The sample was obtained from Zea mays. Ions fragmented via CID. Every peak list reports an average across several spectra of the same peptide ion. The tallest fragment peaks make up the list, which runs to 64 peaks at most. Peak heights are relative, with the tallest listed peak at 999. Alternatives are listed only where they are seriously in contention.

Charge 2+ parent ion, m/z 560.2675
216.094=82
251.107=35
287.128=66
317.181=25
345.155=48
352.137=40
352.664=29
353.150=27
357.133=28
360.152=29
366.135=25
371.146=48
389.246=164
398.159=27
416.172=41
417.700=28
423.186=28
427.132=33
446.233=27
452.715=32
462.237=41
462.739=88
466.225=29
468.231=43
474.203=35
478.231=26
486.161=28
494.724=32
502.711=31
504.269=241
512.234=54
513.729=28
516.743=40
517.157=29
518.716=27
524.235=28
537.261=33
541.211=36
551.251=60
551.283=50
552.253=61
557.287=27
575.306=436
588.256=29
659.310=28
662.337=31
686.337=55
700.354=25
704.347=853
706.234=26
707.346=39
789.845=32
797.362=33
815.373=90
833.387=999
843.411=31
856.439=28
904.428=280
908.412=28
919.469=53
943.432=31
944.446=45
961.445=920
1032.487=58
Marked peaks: b3 216.094, b4 287.128, y3 389.246, b5-H2O 398.159, b5 416.172, y8 2+ 452.715, y4 504.269, y10 2+ 516.743, p-H2O 2+ 551.251, y5 575.306, y6-H2O 686.337, y6 704.347, y7-H2O 815.373, y7 833.387, y8 904.428, y9-H2O 943.432, y9 961.445, y10 1032.487
Proposed sequence: SAGAEEADLTR [near certain, 99%]
Modifications: none; Chemical formula: C44H74N14O20; Theoretical neutral mass: 1118.5204 Da; Intensity explained: 74%; Cleavages seen: 8 of 10; Order taken from the database: L9-R11